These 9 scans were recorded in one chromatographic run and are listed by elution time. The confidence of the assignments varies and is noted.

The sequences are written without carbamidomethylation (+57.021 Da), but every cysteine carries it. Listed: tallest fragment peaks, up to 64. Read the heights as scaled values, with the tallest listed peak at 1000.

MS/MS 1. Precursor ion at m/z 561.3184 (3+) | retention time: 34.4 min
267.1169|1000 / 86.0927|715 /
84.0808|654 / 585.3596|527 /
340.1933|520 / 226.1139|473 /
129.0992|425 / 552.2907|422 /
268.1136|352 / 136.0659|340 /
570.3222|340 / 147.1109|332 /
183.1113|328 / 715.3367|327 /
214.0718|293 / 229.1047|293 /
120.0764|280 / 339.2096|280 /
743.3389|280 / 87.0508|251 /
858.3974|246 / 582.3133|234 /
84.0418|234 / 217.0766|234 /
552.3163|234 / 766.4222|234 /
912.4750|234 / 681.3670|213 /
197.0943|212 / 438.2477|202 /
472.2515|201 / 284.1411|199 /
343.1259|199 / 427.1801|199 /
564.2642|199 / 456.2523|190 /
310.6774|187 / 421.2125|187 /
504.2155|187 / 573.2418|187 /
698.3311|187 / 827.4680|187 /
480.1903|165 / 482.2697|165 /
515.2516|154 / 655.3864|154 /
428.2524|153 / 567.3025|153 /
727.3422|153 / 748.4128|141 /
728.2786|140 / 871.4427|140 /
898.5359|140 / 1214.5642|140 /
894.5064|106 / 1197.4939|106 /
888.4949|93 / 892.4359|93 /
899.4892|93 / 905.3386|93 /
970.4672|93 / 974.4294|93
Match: EGLRNITAGANPIEVK
Match confidence: 90%
Runners-up: nothing close
Molecular formula: C72H124N22O24; Precursor error: +10.4 ppm; From protein: Chaperonin GroEL (groEL, P42383); Protein positions: 101-116; Neutral mass: 1680.933 Da; Stretches of unproven order: E1-G2, L3-R4, I6-A8, A10-N11, P12-V15
Annotated peaks: 84.0418 E-H2O immonium, 84.0808 K-NH3 immonium, 129.0992 y1-H2O, 147.1109 y1, 428.2524 b8²⁺, 438.2477 b4-H2O, 456.2523 b4, 552.2907 b5-H2O, 570.3222 b5, 585.3596 y5, 681.3670 y6-H2O, 748.4128 y14²⁺, 766.4222 b7-H2O, 827.4680 y8, 894.5064 b9-H2O, 912.4750 b9

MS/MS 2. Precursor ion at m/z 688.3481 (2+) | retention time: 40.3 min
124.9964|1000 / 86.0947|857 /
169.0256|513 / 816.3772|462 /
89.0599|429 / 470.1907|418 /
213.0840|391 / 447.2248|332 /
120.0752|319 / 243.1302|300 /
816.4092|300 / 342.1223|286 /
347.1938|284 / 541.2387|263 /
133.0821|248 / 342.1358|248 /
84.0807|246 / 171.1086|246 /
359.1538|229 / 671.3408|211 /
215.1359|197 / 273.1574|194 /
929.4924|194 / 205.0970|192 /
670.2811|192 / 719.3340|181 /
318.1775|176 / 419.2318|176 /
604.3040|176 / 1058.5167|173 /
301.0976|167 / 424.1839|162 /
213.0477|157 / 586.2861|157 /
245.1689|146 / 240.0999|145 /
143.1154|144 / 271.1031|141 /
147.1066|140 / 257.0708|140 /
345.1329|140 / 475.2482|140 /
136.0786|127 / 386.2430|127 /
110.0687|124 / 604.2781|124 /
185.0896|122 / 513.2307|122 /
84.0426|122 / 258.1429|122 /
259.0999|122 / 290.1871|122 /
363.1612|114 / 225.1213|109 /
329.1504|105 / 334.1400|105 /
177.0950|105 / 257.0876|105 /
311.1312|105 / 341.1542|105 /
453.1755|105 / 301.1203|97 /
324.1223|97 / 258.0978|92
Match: FGIEIPDEQAEK
Match confidence: 99%
Runners-up: nothing close
Molecular formula: C61H94N14O22; Precursor error: +10.8 ppm; From protein: Acyl carrier protein (acpP, A0AAN1JYG9); Protein positions: 126-137; Neutral mass: 1374.682 Da; Stretches of unproven order: F1-G2, A10-K12
Annotated peaks: 84.0426 E-H2O immonium, 84.0807 K-NH3 immonium, 86.0947 L/I immonium, 205.0970 b2, 258.1429 y2-H2O, 290.1871 a3, 311.1312 EQA-H2O internal, 318.1775 b3, 324.1223 PDE-H2O internal, 329.1504 EQA internal, 342.1358 PDE internal, 347.1938 y3, 419.2318 a4, 447.2248 b4, 470.1907 PDEQ internal, 475.2482 y4, 586.2861 y10²⁺, 604.3040 y5, 719.3340 y6, 816.3772 y7, 929.4924 y8, 1058.5167 y9

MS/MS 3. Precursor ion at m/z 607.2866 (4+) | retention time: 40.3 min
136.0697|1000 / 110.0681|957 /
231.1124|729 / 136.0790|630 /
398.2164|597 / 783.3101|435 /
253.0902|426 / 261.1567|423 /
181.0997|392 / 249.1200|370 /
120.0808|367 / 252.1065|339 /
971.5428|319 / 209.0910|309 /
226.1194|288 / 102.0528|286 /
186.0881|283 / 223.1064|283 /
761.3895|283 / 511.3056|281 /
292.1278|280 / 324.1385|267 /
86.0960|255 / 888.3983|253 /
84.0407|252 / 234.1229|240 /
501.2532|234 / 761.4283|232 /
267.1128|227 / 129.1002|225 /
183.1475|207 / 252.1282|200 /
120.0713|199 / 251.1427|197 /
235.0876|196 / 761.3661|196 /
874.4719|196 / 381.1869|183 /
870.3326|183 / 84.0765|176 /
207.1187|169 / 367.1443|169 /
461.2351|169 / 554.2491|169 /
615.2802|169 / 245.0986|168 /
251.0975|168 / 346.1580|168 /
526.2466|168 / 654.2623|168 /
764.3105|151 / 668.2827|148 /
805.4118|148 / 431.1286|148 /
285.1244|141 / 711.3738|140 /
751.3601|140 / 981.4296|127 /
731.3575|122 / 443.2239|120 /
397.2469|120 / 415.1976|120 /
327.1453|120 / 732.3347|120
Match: EFYQSFAHDNSEPLSYIHNK
Match confidence: 90%
Runners-up: nothing close
Molecular formula: C110H152N28O35; Precursor error: +8.2 ppm; From protein: Chaperone protein HtpG (htpG, P56116); Protein positions: 253-272; Neutral mass: 2425.117 Da; Stretches of unproven order: E1-E12, S15-Y16, N19-K20
Annotated peaks: 86.0960 L/I immonium, 102.0528 a1, 120.0808 F immonium, 129.1002 y1-H2O, 249.1200 a2, 261.1567 y2, 381.1869 y6²⁺, 398.2164 y3, 461.2351 PLSY internal, 501.2532 SYIH internal, 511.3056 y4, 554.2491 b9-H2O²⁺, 761.3895 y6, 874.4719 y7, 971.5428 y8

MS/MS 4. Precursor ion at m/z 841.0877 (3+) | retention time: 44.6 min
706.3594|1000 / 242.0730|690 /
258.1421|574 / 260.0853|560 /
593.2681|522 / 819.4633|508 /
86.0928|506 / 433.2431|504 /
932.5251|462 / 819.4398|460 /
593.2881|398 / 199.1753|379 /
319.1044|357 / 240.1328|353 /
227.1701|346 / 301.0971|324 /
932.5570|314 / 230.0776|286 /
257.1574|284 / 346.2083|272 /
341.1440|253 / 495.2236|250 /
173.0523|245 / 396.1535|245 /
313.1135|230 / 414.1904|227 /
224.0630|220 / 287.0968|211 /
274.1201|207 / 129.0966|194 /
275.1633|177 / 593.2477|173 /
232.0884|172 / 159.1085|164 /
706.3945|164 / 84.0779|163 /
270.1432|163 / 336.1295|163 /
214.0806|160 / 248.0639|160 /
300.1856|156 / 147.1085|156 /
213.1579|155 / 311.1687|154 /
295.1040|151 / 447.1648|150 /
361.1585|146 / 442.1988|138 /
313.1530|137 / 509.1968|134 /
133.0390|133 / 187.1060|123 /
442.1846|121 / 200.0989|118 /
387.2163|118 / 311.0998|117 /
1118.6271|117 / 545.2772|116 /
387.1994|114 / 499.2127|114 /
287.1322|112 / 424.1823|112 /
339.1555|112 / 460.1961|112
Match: DGSVTAGNSSGINDGASIVILCSAKK
Match confidence: 90%
Runners-up: nothing close
Molecular formula: C103H177N31O40S; Precursor error: -3.1 ppm; From protein: Acetyl-CoA C-acetyltransferase (EC518_04185, A0A438XPS7); Protein positions: 237-262; Neutral mass: 2520.241 Da; Stretches of unproven order: D1-G2, V4-T5, A6-A16, S17-V19, C22-K25
Annotated peaks: 84.0779 K-NH3 immonium, 86.0928 L/I immonium, 129.0966 y1-H2O, 133.0390 C(cam) immonium, 147.1085 y1, 173.0523 b2, 232.0884 a3, 240.1328 SGI-H2O internal, 242.0730 b3-H2O, 258.1421 SGI internal, 260.0853 b3, 287.0968 NDG internal, 300.1856 SIV internal, 319.1044 CSA internal, 341.1440 b4-H2O, 387.1994 ILC internal, 442.1988 b5-H2O, 460.1961 b5, 593.2881 y5, 706.3945 y6, 819.4633 y7, 1118.6271 y10

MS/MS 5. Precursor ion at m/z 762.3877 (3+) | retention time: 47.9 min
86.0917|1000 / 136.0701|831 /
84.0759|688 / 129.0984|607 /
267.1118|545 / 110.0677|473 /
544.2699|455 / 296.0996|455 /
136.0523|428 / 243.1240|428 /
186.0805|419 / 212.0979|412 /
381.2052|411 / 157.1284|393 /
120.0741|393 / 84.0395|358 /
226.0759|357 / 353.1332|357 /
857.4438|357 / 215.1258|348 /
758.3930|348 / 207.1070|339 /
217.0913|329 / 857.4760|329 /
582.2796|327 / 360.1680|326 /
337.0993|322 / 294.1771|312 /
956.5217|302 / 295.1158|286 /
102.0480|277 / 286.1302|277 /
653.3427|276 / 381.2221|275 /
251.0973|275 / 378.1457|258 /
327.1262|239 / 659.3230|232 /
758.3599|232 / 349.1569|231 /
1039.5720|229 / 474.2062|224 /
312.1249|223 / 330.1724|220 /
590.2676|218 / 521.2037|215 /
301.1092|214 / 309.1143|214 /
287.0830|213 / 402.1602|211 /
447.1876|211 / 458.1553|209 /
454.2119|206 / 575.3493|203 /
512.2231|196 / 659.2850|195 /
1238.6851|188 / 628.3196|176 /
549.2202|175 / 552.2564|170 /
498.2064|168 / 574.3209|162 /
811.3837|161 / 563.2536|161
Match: ALVGQDSSLENQSVVVDYSFK
Match confidence: 90%
Runners-up: nothing close
Molecular formula: C100H157N25O36; Precursor error: +8.3 ppm; From protein: DNA-directed RNA polymerase subunit alpha (rpoA, P56001); Protein positions: 94-114; Neutral mass: 2284.141 Da; Stretches of unproven order: A1-S8, L9-S13, F20-K21
Annotated peaks: 129.0984 y1-H2O, 157.1284 a2, 294.1771 y2, 381.2052 y3, 544.2699 y4, 653.3427 b7-H2O, 659.2850 y5, 758.3599 b8, 857.4438 y7, 956.5217 y8

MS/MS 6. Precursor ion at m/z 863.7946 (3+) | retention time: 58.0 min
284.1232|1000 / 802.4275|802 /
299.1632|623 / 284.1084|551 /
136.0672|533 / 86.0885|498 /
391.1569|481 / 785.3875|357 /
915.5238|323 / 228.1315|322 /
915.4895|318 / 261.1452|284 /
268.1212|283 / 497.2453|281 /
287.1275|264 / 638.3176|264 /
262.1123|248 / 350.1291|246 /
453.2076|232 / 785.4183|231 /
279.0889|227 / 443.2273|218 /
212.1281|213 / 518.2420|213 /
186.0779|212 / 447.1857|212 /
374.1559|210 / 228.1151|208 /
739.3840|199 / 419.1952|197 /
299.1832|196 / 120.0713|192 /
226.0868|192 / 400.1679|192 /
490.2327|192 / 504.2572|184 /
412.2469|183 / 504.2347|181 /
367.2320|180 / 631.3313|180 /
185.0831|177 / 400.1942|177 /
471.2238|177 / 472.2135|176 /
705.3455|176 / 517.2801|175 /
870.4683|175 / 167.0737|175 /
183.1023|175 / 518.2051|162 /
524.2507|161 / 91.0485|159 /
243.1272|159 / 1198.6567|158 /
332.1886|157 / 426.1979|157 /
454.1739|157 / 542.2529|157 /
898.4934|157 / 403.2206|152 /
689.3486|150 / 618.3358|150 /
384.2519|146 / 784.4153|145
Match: LNAIFNEIPADYAIELPSTNAANK
Match confidence: 90%
Runners-up: nothing close
Molecular formula: C116H181N29O38; Precursor error: +19.2 ppm; Neutral mass: 2588.362 Da; Stretches of unproven order: L1-N2, F5-E7, P9-D11, Y12-P17, N23-K24
Annotated peaks: 228.1315 b2, 261.1452 y2, 284.1232 PAD internal, 287.1275 TNA internal, 299.1632 b3, 332.1886 y3, 350.1291 ADY internal, 384.2519 a4, 391.1569 FNE internal, 403.2206 y4, 412.2469 b4, 447.1857 PADY internal, 504.2347 IFNE internal, 517.2801 y5, 542.2529 PSTNAA internal, 618.3358 y6, 705.3455 y7, 784.4153 b7-H2O, 785.3875 b7-NH3, 802.4275 b7, 898.4934 b8-NH3, 915.4895 b8, 1198.6567 b11

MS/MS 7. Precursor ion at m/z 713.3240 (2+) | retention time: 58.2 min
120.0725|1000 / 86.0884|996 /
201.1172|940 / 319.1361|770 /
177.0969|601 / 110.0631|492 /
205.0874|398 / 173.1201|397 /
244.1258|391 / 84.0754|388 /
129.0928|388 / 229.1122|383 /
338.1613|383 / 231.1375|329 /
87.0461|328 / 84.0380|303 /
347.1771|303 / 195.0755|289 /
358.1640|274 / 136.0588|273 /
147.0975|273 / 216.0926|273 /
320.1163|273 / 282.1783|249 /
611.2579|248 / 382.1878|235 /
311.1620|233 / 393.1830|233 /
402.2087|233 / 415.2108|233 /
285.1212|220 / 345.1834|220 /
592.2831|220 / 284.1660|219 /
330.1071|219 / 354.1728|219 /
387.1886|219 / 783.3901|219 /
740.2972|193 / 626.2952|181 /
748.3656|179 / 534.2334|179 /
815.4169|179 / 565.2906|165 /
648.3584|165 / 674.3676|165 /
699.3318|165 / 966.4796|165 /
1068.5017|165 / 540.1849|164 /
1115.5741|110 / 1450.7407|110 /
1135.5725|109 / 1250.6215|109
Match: DLESQIESMMDK
Match confidence: 90%
Runners-up: nothing close
Molecular formula: C57H96N14O24S2; Precursor error: +12.0 ppm; Neutral mass: 1424.633 Da; Stretches of unproven order: D1-E3, S4-I6, S8-M9, M10-K12
Annotated peaks: 244.1258 y2-H2O, 358.1640 b3, 393.1830 y3, 611.2579 y5, 740.2972 y6

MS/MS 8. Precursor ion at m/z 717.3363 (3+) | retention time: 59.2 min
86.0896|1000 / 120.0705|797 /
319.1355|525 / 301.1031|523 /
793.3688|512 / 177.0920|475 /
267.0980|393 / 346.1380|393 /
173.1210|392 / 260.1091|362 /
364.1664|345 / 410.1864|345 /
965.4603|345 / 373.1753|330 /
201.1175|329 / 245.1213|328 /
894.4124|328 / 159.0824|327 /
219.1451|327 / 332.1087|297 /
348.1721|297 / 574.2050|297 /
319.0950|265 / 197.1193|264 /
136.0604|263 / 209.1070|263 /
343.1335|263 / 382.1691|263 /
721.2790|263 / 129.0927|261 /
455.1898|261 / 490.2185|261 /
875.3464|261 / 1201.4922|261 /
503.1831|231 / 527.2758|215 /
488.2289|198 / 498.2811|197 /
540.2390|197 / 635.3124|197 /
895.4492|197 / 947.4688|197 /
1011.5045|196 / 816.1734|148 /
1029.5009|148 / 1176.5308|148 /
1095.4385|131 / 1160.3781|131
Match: ASCWSFFSLVATGNCSVEK
Match confidence: 90%
Runners-up: nothing close
Molecular formula: C94H140N24O30S2; Precursor error: +12.2 ppm; From protein: TRL-like family protein (HG562_04755, A0AAE7TQZ6); Protein positions: 47-65; Neutral mass: 2148.987 Da; Stretches of unproven order: A1-S2, C3-V10, G13-K19
Annotated peaks: 159.0824 b2, 301.1031 b3-H2O, 574.2050 b5-H2O, 721.2790 b6-H2O, 793.3688 y7, 894.4124 y8, 947.4688 y9-H2O, 965.4603 y9

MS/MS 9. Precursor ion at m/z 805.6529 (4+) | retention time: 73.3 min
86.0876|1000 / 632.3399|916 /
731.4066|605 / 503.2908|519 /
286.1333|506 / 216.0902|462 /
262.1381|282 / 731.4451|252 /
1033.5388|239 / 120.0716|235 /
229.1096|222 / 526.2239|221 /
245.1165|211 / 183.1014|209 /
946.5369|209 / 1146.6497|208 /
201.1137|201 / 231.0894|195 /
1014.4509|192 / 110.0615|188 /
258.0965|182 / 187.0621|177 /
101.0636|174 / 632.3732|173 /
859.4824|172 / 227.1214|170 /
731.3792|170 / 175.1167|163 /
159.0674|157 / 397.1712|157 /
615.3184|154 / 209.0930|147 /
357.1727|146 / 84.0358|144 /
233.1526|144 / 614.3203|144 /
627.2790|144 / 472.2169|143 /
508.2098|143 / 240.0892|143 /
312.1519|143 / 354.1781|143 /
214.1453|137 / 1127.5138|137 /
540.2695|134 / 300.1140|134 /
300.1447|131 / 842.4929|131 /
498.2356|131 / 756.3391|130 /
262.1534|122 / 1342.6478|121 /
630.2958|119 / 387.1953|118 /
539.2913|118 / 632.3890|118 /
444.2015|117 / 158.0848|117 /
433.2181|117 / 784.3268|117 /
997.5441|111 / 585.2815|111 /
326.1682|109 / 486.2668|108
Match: DAIGDLFSQITESAHTEEELSSKVEQLSR
Match confidence: 80%
Runners-up: DAIGDLFSQITESAHTEEELSSQVEQLSR, probability 5%
Different peptides fit this precursor.
Neutral mass: 3218.582 Da
Annotated peaks for the leading candidate: 175.1167 y1, 245.1165 y2-NH3, 262.1534 y2, 286.1333 IGD internal, 300.1447 b3, 357.1727 b4, 444.2015 a5, 472.2169 b5, 486.2668 y4-NH3, 503.2908 y4, 585.2815 b6, 614.3203 y5-H2O, 615.3184 y5-NH3, 632.3399 y5, 731.4066 y6, 842.4929 y7-NH3, 859.4824 y7, 946.5369 y8, 1033.5388 y9, 1146.6497 y10

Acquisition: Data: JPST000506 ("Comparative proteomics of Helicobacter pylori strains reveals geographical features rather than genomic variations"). Proteolysis was carried out with trypsin.